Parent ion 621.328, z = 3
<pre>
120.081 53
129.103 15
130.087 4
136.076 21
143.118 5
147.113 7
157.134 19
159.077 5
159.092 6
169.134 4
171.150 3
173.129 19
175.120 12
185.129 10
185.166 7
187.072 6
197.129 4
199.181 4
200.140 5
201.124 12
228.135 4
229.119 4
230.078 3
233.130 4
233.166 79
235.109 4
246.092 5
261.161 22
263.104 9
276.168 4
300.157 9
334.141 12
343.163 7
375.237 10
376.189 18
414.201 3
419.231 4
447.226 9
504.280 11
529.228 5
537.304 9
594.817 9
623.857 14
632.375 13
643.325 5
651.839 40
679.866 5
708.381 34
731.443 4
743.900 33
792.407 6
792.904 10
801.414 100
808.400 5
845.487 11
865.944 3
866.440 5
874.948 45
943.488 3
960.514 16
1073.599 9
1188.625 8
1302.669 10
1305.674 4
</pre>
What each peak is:
175.120,y1
375.237,y3
504.280,y4
632.375,y5
731.443,y6
845.487,y7
960.514,y8
1073.599,y9
537.304,y9 2+
1188.625,y10
594.817,y10 2+
1302.669,y11
651.839,y11 2+
708.381,y12 2+
743.900,y13 2+
801.414,y14 2+
874.948,y15 2+
261.161,b2
376.189,b3
447.226,b4
943.488,y8-NH3
643.325,y11-NH3 2+
792.407,y14-H2O 2+
792.904,y14-NH3 2+
865.944,y15-H2O 2+
866.440,y15-NH3 2+
233.166,a2
419.231,a4
157.134,internal AL-CO
159.077,internal DA-CO
173.129,internal SI-CO
185.129,internal AL
187.072,internal DA
200.140,internal LN-CO
201.124,internal SI
228.135,internal LN
229.119,internal DL
230.078,internal ND
235.109,internal FD-CO
263.104,internal FD
300.157,internal DAL
334.141,internal FDA
343.163,internal LND
414.201,internal DALN
120.081,imm F
Candidates, best first:
- IFDALNDLDNVKESIR (low)
- IFDALNDIDNVKESIR (low)
I/L variants: identical fragment masses.

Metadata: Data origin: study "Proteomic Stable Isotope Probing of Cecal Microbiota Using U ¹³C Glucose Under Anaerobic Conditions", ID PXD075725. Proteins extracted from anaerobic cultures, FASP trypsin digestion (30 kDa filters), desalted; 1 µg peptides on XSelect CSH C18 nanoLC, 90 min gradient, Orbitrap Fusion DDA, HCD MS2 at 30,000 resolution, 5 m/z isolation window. Experimental condition: organism: mouse cecal microbiota; treatment: 100% U-13C glucose labelling; medium: deoxygenated M9 medium with 0.3 g/L sodium thioglycolate; setting: anaerobic incubation. Cleaved with trypsin. Acquisition: HCD on Orbitrap Fusion Lumos.